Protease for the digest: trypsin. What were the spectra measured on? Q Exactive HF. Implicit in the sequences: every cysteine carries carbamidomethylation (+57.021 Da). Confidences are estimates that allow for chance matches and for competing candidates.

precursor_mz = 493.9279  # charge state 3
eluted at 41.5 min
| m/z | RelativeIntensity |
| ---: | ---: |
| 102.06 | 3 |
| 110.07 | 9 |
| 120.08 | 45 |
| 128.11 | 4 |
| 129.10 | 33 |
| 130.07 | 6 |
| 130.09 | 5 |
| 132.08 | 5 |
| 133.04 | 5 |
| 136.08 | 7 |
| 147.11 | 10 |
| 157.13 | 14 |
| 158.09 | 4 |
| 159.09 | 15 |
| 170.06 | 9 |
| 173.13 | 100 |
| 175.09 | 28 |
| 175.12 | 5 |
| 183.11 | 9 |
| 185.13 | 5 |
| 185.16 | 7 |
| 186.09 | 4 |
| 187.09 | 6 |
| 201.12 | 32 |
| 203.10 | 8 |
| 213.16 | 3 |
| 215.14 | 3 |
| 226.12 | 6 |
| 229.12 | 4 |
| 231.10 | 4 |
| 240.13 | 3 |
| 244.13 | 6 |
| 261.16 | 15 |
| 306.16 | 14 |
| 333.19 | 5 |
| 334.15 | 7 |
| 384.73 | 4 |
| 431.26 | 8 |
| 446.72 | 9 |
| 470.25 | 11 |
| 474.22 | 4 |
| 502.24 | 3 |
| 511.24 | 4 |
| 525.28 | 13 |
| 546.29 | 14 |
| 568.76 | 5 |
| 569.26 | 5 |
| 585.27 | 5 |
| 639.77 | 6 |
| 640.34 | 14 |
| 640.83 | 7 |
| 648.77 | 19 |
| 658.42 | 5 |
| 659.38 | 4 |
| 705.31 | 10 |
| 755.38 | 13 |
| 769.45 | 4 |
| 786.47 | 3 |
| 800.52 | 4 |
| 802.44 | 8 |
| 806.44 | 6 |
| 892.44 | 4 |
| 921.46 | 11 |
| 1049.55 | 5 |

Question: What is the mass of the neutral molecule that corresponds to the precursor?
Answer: 1478.762 Da, from (m/z − 1.00728) × 3.

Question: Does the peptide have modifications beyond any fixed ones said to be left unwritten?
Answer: None.

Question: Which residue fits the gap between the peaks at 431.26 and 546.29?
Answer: The observed gap, 115.03, agrees with the residue mass of aspartate (D), 115.03.

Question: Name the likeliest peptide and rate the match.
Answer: TVTEKDFLDAVNK
Conf.: 0.99

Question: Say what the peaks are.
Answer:
- y1, 147.11
- y2, 261.16
- y4, 431.26
- y5, 546.29
- y7, 806.44
- y8, 921.46
- y9 2+, 525.28
- b2, 201.12
- y1-H2O, 129.10
- y1-NH3, 130.09
- y2-NH3, 244.13
- b2-H2O, 183.11
- a2, 173.13
- internal-TE-CO, 203.10
- internal-LD, 229.12
- internal-TE, 231.10
- internal-TEKD, 474.22
- imm E, 102.06
- imm F, 120.08

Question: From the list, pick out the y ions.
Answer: y1, y2, y4, y5, y7, y8 and y9.